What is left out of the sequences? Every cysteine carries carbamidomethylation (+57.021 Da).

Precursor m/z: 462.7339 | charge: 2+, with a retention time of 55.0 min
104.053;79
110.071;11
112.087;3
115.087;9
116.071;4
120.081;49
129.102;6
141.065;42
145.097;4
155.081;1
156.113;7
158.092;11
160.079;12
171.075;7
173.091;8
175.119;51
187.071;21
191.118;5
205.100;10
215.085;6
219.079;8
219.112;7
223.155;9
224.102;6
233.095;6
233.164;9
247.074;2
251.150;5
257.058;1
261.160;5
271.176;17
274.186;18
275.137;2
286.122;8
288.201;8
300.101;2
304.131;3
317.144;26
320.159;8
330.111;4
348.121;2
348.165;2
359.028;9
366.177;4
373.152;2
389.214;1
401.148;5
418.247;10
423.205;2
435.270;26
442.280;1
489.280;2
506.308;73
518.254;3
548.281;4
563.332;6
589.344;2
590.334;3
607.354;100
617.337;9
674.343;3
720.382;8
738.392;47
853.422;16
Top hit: ADMTAFLR
Probability correct: 99%
Formula: C40H65N11O12S
Precursor error: -0.3 ppm
Intensity explained: 75%
Source protein: Peptidase M20 dimerisation domain-containing protein (HMPREF9195_00458, A0AA87TFN8)
Order not fixed by the main ion series: none
Peak annotations:
m/z 607.35: y5
m/z 104.05: immonium M
m/z 506.31: y4
m/z 175.12: y1
m/z 120.08: immonium F
m/z 738.39: y6
m/z 435.27: y3
m/z 187.07: b2
m/z 271.18: y2-NH3
m/z 853.42: y7
m/z 158.09: y1-NH3
m/z 418.25: y3-NH3
m/z 205.10: MT-CO internal
m/z 233.16: FL-CO internal
m/z 720.38: y6-H2O
m/z 219.08: DM-CO internal
m/z 288.20: y2
m/z 173.09: TA internal
m/z 286.12: MTA-H2O internal
m/z 320.16: TAF internal
m/z 219.11: AF internal
m/z 233.10: MT internal
m/z 215.09: MT-H2O internal
m/z 401.15: b4-H2O
m/z 191.12: AF-CO internal
m/z 261.16: FL internal
m/z 330.11: DMT-H2O internal
m/z 145.10: TA-CO internal
m/z 112.09: immonium R-NH3
m/z 590.33: y5-NH3
m/z 304.13: MTA internal
m/z 300.10: b3-H2O
m/z 247.07: DM internal
m/z 489.28: y4-NH3
m/z 348.12: DMT internal
m/z 589.34: y5-H2O
m/z 155.08: TA-H2O internal
Likely interfering peptide: HIDLSFGVEDVR (3+), giving b2 251.15, y2 274.19, b3 366.18, y3 389.21, y4 518.25, y6 674.34

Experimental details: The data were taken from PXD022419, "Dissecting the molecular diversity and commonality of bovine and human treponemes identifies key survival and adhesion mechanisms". The sample: material: cell pellet. enzyme=trypsin. Acquisition instrument: Q Exactive.